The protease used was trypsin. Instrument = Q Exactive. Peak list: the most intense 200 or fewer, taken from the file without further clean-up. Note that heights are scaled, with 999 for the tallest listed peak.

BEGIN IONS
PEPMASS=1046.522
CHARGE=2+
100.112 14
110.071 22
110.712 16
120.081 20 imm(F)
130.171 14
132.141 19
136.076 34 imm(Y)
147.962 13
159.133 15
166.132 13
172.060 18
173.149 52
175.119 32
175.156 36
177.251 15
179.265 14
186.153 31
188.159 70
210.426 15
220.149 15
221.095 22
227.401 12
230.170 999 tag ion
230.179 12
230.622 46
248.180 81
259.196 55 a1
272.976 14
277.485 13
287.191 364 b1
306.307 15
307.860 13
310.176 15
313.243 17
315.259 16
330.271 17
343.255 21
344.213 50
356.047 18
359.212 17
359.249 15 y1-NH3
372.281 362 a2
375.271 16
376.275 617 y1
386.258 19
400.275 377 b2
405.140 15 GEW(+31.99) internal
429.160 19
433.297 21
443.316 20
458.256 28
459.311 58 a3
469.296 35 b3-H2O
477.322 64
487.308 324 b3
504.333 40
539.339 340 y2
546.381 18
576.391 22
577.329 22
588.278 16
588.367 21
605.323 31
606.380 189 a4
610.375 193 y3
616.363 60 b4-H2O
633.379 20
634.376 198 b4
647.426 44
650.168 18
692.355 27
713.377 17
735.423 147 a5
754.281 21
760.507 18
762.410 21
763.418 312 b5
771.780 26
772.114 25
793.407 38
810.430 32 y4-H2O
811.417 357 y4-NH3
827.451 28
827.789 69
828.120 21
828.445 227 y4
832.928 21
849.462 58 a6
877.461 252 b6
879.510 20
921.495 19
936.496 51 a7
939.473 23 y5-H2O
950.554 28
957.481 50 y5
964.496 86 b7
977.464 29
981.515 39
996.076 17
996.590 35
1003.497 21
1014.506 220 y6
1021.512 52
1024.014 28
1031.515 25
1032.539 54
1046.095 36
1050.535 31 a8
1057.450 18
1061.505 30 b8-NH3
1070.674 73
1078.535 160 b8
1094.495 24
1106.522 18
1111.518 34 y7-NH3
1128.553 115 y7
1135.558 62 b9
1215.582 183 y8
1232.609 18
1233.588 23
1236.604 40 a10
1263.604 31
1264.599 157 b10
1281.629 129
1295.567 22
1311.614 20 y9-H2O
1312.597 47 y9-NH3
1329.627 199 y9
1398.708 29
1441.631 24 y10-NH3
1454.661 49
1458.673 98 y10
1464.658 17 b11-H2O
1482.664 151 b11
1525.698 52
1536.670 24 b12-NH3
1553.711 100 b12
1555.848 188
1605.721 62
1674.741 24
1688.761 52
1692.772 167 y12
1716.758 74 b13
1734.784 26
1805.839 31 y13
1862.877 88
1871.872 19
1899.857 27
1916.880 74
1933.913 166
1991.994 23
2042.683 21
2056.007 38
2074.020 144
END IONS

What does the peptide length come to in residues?
Residue count: 14.

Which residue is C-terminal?
K, that is, lysine.

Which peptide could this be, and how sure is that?
(+229.16)-GISFENSNGEW(+31.99)AYK(+229.16) 90%

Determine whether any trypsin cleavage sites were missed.
Count: 0.

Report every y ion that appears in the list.
y1, y2, y3, y4, y5, y6, y7, y8, y9, y10, y12 and y13.

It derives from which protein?
PepSY domain-containing protein (JX572_01760, A0A898CQY4), residues 73 to 86 (not unique: other genes encoding it, 8).